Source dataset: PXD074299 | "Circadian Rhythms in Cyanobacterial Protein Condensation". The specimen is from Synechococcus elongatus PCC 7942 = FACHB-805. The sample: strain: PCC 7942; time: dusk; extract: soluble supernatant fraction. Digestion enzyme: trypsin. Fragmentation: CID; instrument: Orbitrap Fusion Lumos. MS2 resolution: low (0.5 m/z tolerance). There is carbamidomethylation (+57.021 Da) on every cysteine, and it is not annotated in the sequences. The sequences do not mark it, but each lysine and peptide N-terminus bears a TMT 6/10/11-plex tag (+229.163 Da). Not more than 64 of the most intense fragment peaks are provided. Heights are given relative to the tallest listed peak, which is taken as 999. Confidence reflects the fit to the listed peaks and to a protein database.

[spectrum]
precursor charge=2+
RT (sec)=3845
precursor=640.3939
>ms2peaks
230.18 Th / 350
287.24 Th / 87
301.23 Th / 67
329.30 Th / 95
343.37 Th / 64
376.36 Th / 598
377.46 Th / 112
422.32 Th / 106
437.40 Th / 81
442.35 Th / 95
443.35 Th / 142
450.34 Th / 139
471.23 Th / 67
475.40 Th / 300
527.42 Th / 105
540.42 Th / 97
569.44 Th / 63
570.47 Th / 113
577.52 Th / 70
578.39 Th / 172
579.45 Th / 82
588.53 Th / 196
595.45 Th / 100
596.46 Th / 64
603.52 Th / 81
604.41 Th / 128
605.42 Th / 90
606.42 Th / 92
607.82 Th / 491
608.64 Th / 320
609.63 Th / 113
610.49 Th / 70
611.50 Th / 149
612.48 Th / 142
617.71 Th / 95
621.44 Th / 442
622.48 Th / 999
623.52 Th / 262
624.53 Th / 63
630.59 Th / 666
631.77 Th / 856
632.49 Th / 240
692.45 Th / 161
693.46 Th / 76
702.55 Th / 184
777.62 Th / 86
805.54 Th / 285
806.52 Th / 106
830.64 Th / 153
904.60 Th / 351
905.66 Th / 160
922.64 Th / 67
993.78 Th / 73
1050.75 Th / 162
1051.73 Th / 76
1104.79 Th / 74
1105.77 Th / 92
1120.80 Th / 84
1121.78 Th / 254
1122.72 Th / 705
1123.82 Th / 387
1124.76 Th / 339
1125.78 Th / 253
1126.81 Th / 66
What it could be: {"GYQNLVK": "very strong"}
Mods: only the fixed ones; Error: +2.4 ppm; Intensity explained: 34%; Cleavages seen: 6 of 6; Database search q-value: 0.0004; Residues the ladder does not order: none
What each peak is: 287.24 -> b1, 376.36 -> y1, 377.46 -> y1 iso1, 422.32 -> a2, 450.34 -> b2, 475.40 -> y2, 570.47 -> y3-H2O, 578.39 -> b3, 579.45 -> b3 iso1, 588.53 -> y3, 631.77 -> parent-H2O^2, 692.45 -> b4, 693.46 -> b4 iso1, 702.55 -> y4, 805.54 -> b5, 806.52 -> b5 iso1, 830.64 -> y5, 904.60 -> b6, 905.66 -> b6 iso1, 993.78 -> y6